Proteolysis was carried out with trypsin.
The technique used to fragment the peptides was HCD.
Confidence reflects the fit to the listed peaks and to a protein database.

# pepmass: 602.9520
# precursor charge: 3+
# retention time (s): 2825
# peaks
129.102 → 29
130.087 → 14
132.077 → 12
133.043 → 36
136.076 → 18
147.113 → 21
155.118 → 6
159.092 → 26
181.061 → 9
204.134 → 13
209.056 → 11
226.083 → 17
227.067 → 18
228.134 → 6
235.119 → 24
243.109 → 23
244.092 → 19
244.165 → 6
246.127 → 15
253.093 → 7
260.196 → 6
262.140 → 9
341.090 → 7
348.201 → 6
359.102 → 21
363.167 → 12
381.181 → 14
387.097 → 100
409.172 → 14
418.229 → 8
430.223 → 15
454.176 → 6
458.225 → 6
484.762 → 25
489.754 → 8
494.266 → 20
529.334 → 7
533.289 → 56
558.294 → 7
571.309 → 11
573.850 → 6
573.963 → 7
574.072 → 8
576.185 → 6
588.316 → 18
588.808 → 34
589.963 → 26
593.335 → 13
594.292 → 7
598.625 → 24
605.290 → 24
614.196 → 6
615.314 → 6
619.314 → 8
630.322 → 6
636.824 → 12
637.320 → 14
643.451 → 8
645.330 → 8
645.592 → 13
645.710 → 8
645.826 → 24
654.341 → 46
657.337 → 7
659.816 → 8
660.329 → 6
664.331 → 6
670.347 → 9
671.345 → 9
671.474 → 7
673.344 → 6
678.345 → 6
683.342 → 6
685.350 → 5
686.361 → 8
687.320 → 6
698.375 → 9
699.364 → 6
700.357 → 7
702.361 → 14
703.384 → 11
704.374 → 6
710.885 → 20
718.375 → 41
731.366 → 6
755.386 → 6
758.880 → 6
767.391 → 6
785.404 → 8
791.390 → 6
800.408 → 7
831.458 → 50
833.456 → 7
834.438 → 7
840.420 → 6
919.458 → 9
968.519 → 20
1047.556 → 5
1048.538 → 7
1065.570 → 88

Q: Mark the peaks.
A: 387.097 (b3), 1065.570 (y9), 533.289 (y9^2), 831.458 (y7), 654.341 (y11^2), 718.375 (y6), 133.043 (imm(C(cam))), 588.808 (y10-17^2), 129.102 (y1-18), 484.762 (y8^2), 235.119 (internal PH), 645.826 (y11-17^2), 605.290 (y5), 243.109 (internal NQ), 359.102 (a3), 147.113 (y1), 968.519 (y8), 710.885 (y12^2), 588.316 (y10-18^2), 227.067 (b2), 246.127 (y4^2), 130.087 (y1-17), 703.384 (internal PHLLNQ), 209.056 (b2-18), 262.140 (y2), 645.330 (y11-18^2), 700.357 (y6-18), 1048.538 (y9-17), 348.201 (internal PHL), 228.134 (internal IN), 1047.556 (y9-18)

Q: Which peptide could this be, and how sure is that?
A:
1. [Gln->pyro-Glu]-QDC[Carbamidomethyl]INQPHLLNQTDK 99%

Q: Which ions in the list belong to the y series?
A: y1, y2, y4, y5, y6, y7, y8, y9, y11 and y12.

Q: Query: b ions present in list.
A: b2 and b3.